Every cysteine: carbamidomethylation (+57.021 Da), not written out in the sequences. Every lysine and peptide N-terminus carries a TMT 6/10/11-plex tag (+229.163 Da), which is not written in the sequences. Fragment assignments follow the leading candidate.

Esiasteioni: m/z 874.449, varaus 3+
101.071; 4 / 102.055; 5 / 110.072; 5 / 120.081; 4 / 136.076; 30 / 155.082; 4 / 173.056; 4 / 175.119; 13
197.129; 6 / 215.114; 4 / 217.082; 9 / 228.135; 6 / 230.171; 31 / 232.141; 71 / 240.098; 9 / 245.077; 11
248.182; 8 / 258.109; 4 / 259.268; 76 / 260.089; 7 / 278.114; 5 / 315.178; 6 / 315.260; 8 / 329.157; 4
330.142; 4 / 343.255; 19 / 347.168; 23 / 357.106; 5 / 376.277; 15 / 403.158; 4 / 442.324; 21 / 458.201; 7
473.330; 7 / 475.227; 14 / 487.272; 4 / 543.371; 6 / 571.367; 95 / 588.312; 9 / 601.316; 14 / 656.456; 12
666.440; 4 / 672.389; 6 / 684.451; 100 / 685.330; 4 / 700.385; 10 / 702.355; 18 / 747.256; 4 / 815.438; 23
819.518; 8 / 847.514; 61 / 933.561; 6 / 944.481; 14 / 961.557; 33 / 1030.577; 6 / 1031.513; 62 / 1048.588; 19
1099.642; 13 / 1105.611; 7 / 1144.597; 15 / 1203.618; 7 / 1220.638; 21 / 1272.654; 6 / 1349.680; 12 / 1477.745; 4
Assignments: y1 +R = 175.119, y2 +G = 232.141, y3 +D = 347.168, y4 +Q = 475.227, y5 +I = 588.312, y6 +N = 702.355, y7 +L = 815.438, y8 +E = 944.481, y9 +S = 1031.513, y10 +I = 1144.597, y11 +Q = 1272.654, b1 +L = 343.255, b2 +V = 442.324, b3 +E = 571.367, b4 +I = 684.451, b5 +Y = 847.514, b6 +N = 961.557, b7 +S = 1048.588, b8 +G = 1105.611, b9 +D = 1220.638, b10 +E = 1349.680, b11 +Q = 1477.745, y2-NH3 = 215.114, y3-H2O = 329.157, y3-NH3 = 330.142, y4-NH3 = 458.201, y6-NH3 = 685.330, b4-H2O = 666.440, b7-H2O = 1030.577, b9-NH3 = 1203.618, a1 = 315.260, a3 = 543.371, a4 = 656.456, a5 = 819.518, a6 = 933.561, GD internal = 173.056, SE internal = 217.082, LN internal = 228.135, EQ-H2O internal = 240.098, DE internal = 245.077, EQ internal = 258.109, SGD internal = 260.089, YN internal = 278.114, imm(Q) = 101.071, imm(E) = 102.055, imm(Y) = 136.076, intact tag = 230.171
Suggested sequence: LVEIYNSGDEQISELNIQDGR
Confidence: firm
Modified residues: only the fixed ones
Calculated monoisotopic mass: 2620.3183 Da
Intensity explained: 82%
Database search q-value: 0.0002
Observed mass: 2620.325 Da
Order taken from the database: none

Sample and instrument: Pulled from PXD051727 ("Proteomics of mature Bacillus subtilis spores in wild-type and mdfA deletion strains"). The sample under study is from Bacillus subtilis PY79. The sample: strain: PY79; material: mature spores; extract: high pH reversed-phase peptide fraction; fraction: 2. Proteins were subjected to digestion with trypsin. Note that the instrument was Orbitrap Fusion.